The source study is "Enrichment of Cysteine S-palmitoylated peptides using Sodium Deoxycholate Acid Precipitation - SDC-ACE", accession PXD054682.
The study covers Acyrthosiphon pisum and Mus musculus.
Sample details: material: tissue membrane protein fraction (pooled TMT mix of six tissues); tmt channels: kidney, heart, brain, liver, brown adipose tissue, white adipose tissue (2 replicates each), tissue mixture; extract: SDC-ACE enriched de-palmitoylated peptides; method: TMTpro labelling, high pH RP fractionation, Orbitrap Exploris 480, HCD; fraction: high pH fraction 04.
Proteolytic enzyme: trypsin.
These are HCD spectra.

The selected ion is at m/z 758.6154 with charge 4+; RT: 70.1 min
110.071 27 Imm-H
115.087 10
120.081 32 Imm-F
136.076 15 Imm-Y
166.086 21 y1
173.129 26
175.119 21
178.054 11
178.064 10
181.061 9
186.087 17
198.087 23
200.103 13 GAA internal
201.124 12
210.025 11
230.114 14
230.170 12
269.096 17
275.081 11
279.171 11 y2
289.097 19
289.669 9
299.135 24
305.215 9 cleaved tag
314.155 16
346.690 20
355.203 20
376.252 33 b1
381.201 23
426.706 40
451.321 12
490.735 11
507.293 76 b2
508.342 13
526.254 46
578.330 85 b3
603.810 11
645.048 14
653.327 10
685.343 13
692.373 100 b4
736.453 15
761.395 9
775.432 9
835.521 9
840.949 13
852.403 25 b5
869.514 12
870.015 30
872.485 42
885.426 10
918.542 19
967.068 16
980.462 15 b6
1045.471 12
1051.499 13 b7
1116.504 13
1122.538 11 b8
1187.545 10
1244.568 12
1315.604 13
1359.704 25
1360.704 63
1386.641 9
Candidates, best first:
* [TMTpro]-AMANC[Carbamidomethyl]QAAQGQYVHTGSSGAAATQSLF (fairly confident)
Modified residues: a TMTpro tag on the N-terminus and carbamidomethylation on C5 | Molecular formula: C121[13C]7H200N36[15N]2O43S2 | Organism: Mus musculus | Neutral mass: 3030.432 Da | Cleavage: one end was not made by the enzyme | Order not fixed by the main ion series: Q9-S25